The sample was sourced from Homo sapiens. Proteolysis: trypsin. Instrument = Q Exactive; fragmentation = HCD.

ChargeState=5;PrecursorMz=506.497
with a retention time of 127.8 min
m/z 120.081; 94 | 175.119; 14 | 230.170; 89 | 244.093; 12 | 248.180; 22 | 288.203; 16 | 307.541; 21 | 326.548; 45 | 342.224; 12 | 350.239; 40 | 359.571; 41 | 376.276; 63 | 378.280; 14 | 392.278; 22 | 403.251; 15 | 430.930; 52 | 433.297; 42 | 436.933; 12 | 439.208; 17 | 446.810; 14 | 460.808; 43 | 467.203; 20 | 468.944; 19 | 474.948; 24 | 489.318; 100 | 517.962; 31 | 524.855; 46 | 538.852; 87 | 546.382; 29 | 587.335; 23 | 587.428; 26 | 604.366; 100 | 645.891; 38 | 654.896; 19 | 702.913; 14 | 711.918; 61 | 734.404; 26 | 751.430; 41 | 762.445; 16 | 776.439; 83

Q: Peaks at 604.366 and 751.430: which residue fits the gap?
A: Here the gap is 147.064, a match for phenylalanine (F) with its residue mass of 147.068.

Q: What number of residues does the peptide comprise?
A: Length: 16 residues.

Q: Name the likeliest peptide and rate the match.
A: [+229.1629]-K[+229.1629]PVHGVMTNEIIFNNK[+229.1629] - 99%

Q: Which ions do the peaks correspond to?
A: {"immonium F": 120.081, "intact tag": 230.170, "NE internal": 244.093, "b4^3": 307.541, "b5^3": 326.548, "b6^3": 359.571, "y1": 376.276, "b3^2": 392.278, "b7^3": 403.251, "b8^3": 436.933, "b4^2": 460.808, "b9^3": 474.948, "b5^2": 489.318, "b10^3": 517.962, "b6^2": 538.852, "y3-NH3": 587.335, "b1": 587.428, "y3": 604.366, "b8-H2O^2": 645.891, "b8^2": 654.896, "b9-H2O^2": 702.913, "b9^2": 711.918, "y4-NH3": 734.404, "y4": 751.430, "b10^2": 776.439}

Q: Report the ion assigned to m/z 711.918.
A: For m/z 711.918, the assignment is b9^2: the first 9 residues (KPVHGVMTN), charge 2+.

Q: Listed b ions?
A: b1, b3, b4, b5, b6, b7, b8, b9 and b10.

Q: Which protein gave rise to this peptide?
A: Mucin-5AC (MUC5AC, P98088), residues 4993 to 5008.